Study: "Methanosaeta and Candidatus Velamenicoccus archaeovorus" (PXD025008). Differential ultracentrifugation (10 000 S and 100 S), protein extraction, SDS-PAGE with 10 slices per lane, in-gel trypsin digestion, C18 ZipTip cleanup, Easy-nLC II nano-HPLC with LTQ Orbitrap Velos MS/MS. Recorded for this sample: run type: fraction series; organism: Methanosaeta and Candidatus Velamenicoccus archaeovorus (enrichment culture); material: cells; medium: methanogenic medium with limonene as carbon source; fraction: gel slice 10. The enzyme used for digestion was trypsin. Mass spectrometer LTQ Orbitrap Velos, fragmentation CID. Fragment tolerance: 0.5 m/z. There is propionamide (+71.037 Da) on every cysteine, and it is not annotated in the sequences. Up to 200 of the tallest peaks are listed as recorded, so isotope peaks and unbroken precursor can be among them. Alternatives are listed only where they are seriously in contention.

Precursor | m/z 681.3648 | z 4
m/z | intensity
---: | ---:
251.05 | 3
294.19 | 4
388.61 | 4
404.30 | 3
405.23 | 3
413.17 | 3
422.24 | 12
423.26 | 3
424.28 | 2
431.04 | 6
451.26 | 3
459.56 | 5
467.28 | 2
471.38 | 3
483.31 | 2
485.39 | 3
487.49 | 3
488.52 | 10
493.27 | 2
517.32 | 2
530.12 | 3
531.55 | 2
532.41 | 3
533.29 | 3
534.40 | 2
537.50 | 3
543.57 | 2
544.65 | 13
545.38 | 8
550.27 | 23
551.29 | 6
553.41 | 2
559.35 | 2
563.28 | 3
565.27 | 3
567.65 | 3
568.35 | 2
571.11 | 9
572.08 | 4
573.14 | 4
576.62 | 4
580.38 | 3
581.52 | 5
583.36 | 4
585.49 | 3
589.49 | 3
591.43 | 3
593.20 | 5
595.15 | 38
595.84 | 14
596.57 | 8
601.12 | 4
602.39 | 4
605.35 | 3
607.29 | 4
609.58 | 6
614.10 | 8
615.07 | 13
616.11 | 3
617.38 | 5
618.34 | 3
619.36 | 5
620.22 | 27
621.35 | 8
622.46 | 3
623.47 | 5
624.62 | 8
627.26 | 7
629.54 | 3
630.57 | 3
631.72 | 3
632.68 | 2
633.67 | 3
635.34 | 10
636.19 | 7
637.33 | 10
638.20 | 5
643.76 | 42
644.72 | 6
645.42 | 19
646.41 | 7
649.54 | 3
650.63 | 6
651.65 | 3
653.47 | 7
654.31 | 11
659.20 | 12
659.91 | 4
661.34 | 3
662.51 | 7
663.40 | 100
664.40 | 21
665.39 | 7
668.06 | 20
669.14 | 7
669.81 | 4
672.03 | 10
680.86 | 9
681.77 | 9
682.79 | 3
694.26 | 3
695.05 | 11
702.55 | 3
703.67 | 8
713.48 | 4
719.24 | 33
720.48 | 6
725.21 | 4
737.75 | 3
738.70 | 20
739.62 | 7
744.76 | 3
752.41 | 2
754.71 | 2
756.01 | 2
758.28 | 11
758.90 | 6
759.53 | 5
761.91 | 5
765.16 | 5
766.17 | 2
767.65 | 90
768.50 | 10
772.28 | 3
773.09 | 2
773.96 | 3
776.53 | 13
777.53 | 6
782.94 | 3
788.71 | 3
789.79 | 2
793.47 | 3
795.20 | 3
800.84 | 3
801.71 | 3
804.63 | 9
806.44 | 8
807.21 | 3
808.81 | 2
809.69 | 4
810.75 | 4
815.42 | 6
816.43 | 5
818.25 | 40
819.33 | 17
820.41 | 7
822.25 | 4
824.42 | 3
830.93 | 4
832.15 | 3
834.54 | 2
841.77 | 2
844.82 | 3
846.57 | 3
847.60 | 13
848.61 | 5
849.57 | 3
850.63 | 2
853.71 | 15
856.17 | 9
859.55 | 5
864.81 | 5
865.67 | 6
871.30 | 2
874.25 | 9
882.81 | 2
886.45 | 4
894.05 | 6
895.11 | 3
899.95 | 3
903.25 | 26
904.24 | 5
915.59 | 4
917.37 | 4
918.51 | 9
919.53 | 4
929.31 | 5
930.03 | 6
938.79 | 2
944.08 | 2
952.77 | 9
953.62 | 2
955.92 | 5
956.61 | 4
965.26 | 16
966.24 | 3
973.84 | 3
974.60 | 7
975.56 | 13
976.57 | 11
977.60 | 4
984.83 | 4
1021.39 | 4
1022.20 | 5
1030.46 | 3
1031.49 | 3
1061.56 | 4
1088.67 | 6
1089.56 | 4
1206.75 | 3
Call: VN(deam)AASEFVVGLTGAASATVEALIQQFK, 75%
Measured neutral mass: 2721.430 Da
Annotated peaks:
mz,ion
663.40,y5
767.65,y15^2
818.25,y16^2
903.25,y18^2
550.27,y4
664.40,y5 iso1
668.06,y12^2
738.70,b16^2 or y14^2
645.42,y5-H2O
615.07,b13-H2O^2
847.60,y7
975.56,b10
776.53,y6
422.24,y3
976.57,y8
695.05,b15^2
874.25,b19^2 or y17^2
918.51,b9
952.77,y19^2
703.67,y13^2
1088.67,b11
551.29,y4 iso1
777.53,y6 iso1
848.61,y7 iso1
1089.56,b11 iso1
977.60,y8 iso1
919.53,b9 iso1
294.19,y2
423.26,y3 iso1